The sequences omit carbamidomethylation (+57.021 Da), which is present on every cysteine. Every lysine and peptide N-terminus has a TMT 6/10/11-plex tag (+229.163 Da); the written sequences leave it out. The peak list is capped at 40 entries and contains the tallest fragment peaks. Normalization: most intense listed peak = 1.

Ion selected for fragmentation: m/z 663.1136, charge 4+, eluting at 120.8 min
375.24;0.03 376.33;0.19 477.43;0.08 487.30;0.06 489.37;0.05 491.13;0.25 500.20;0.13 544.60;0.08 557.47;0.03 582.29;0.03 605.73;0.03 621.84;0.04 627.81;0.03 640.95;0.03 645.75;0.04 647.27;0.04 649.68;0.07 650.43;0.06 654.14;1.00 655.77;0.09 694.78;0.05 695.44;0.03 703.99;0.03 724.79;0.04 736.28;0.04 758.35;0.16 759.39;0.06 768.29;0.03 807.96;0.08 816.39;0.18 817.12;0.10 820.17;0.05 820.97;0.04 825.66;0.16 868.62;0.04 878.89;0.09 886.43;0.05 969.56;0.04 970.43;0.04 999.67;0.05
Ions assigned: 376.33 (y_1), 477.43 (y_2), 703.99 (y_11(2+)), 825.66 (y_13(2+)), 886.43 (b_6), 999.67 (b_7), 878.89 (b_14(2+)), 816.39 (y_13-H2O(2+)), 868.62 (b_6-H2O)
Sequences that fit:
1. LIVDESINEDNSVVSLSQTK as its M+1 isotope [probable, 90%]
Mods: only the fixed ones
Chemical formula: C108[13C]8H196N26[15N]2O41
Matched intensity: 23%
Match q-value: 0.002
Measured neutral mass: 2648.425 Da (M+1 peak)

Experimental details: Sample organism: Sparus aurata. The digesting enzyme was trypsin. Precursor fragmentation: CID. Low-resolution MS/MS; allow 0.5 m/z on fragment masses.